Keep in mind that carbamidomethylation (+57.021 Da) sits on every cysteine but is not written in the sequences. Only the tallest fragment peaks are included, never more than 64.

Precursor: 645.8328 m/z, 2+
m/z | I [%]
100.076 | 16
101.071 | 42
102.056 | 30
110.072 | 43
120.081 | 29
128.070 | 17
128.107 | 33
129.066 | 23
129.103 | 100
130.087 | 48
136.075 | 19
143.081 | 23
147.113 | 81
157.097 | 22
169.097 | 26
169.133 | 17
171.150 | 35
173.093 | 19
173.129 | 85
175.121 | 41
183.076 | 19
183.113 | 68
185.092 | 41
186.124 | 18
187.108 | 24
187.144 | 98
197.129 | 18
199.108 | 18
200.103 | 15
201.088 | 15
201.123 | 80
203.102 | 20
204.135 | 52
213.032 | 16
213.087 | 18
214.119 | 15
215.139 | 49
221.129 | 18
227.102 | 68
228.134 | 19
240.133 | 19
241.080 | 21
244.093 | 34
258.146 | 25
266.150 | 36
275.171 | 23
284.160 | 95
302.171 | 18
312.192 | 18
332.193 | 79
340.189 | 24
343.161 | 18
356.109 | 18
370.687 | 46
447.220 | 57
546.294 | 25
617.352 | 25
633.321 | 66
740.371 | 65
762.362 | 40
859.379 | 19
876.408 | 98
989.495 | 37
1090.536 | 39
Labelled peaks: 101.071 = GA-CO internal; 102.056 = imm. E; 129.066 = GA internal; 129.103 = y1-H2O; 130.087 = y1-NH3; 147.113 = y1; 173.129 = a2; 183.113 = b2-H2O; 185.092 = TT-H2O internal; 186.124 = y2-H2O; 187.108 = y2-NH3; 187.144 = TL-CO internal; 197.129 = TL-H2O internal; 201.123 = b2; 203.102 = TT internal; 204.135 = y2; 215.139 = TL internal; 228.134 = LN internal; 244.093 = NE internal; 258.146 = y3-NH3; 275.171 = y3; 284.160 = b3-H2O; 302.171 = b3; 332.193 = y4; 343.161 = VDGA internal; 447.220 = y5; 546.294 = y6; 633.321 = y7; 762.362 = y8; 859.379 = y9-NH3; 876.408 = y9; 989.495 = y10; 1090.536 = y11
Leading candidate: VTTLNESVDGAGK
Confidence: firm, 99%
Modifications: none
Formula: C53H91N15O22
Theoretical neutral mass: 1289.6463 Da
Bonds covered: 11 of 12
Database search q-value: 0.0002
From protein: PITH domain-containing protein ZK353.9 (ZK353.9, Q95ZI6)
Residues: 37-49
Species: Caenorhabditis elegans
Precursor neutral mass: 1289.651 Da
Residues whose order the peaks leave open: V1-T2

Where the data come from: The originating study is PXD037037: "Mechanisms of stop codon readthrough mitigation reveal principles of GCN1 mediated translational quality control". Species listed for the study: Caenorhabditis elegans and Homo sapiens. Protein cleavage by trypsin. The instrument in this experiment was Q Exactive HF; ions were fragmented by HCD.